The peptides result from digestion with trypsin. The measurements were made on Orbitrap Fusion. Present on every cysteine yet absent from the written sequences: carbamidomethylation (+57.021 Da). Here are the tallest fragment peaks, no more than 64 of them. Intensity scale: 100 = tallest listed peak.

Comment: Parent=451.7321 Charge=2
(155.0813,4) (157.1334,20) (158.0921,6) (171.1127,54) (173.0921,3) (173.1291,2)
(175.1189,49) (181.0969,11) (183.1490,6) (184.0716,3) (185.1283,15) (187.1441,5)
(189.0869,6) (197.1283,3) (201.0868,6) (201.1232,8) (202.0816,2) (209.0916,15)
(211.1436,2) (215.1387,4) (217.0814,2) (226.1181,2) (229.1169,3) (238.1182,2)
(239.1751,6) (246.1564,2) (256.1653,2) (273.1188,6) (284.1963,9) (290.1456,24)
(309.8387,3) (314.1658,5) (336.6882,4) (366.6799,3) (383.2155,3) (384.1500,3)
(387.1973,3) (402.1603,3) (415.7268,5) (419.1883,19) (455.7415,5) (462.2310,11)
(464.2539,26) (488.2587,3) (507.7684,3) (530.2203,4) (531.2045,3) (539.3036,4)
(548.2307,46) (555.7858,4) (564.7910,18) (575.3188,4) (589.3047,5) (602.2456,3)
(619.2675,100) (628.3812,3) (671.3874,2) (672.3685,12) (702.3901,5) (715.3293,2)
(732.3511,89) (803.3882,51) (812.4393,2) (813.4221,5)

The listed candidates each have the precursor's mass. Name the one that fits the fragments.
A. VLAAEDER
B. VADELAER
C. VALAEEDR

Option C. Number of matched b and y ions: 6 for A, 5 for B and 10 for C.

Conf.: 99%
Peaks accounted for:
- int AL-CO, 157.1334
- y(1)-NH3, 158.0921
- b(2), 171.1127
- int AE-CO, 173.0921
- y(1), 175.1189
- int AL, 185.1283
- int AE, 201.0868
- int ALA, 256.1653
- y(2)-NH3, 273.1188
- b(3), 284.1963
- y(2), 290.1456
- y(6)^2, 366.6799
- y(3)-NH3, 402.1603
- y(3), 419.1883
- y(4)-H2O, 530.2203
- y(4)-NH3, 531.2045
- y(4), 548.2307
- y(5)-NH3, 602.2456
- y(5), 619.2675
- y(6)-NH3, 715.3293
- y(6), 732.3511
- y(7), 803.3882